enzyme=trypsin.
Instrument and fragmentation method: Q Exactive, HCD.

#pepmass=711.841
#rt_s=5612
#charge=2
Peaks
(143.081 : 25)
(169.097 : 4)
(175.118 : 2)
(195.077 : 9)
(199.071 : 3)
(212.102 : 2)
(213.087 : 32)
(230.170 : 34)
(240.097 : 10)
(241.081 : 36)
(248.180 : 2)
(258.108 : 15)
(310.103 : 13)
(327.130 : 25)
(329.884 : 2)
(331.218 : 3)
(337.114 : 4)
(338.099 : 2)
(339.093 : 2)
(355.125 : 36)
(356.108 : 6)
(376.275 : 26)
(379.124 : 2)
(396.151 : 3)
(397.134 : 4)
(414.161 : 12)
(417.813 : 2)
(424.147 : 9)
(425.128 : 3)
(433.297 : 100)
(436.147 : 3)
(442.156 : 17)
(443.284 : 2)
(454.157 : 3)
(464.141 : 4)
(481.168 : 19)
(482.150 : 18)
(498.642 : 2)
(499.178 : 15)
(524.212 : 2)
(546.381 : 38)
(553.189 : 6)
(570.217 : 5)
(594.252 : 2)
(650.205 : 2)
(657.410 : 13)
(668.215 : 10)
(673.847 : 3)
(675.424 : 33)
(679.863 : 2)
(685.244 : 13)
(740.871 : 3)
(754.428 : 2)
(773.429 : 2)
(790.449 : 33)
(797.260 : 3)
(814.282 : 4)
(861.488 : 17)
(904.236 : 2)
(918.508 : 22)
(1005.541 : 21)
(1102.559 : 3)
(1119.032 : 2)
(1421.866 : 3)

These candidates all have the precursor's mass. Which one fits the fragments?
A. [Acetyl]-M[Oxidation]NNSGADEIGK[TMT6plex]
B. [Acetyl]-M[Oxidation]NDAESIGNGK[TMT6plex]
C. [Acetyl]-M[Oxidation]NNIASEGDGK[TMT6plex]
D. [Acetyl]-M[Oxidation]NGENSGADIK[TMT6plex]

A
Ion matches (b and y): 8 for A, 2 for B, 3 for C and 2 for D.

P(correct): 99%
Labelled peaks: 230.170 [whole tag], 240.097 [b2-CH4SO], 376.275 [y1], 433.297 [y2], 546.381 [y3], 657.410 [y4-H2O], 675.424 [y4], 773.429 [y5-NH3], 790.449 [y5], 861.488 [y6], 918.508 [y7], 1005.541 [y8], 1102.559 [y9-NH3]